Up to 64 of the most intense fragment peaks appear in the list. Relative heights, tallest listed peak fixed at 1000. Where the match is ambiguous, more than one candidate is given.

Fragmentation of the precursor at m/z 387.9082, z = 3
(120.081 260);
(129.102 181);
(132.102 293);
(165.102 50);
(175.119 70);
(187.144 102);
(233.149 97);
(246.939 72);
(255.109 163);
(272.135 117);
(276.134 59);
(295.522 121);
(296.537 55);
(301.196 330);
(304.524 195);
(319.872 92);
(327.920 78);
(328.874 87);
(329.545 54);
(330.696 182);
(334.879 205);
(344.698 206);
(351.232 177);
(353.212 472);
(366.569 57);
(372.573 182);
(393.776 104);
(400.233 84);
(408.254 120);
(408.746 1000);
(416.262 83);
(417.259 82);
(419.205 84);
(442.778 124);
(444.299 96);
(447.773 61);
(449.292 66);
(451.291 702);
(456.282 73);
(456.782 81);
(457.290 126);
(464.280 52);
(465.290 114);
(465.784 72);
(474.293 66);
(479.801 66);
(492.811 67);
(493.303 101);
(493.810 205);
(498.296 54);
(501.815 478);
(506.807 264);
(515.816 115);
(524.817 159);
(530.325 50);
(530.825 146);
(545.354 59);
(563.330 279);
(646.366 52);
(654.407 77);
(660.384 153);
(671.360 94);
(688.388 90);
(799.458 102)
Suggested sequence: DRFLRKITI
Chance of being right: 0.99
Could also be: none
Modifications: none | Theoretical neutral mass: 1160.7030 Da | Precursor mass error: -0.2 ppm | Intensity explained: 35% | Precursor neutral mass: 1160.703 Da
Interpreted peaks: b6^2 (408.746); y1 (132.102); b8-H2O^2 (506.807); immonium F (120.081); b5^2 (344.698); b2-NH3 (255.109); b2 (272.135); b8^2 (515.816); b7^2 (465.290); b6-NH3 (799.458); y2 (233.149); b5-NH3 (671.360); b5 (688.388); b3 (419.205); b6-NH3^2 (400.233); int(RFL) (417.259); b7-H2O^2+i (456.782); b7-H2O^2 (456.282); int(FLRK) (545.354)

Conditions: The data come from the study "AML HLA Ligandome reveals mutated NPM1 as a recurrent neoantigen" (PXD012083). Sample organism: Homo sapiens. Sample details: material: peripheral blood mononuclear cells; clinical group: acute myeloid leukemia; extract: HLA-bound peptides (immunoprecipitation). No enzymatic digestion preceded the measurement of these peptides. Fragmentation mode: HCD.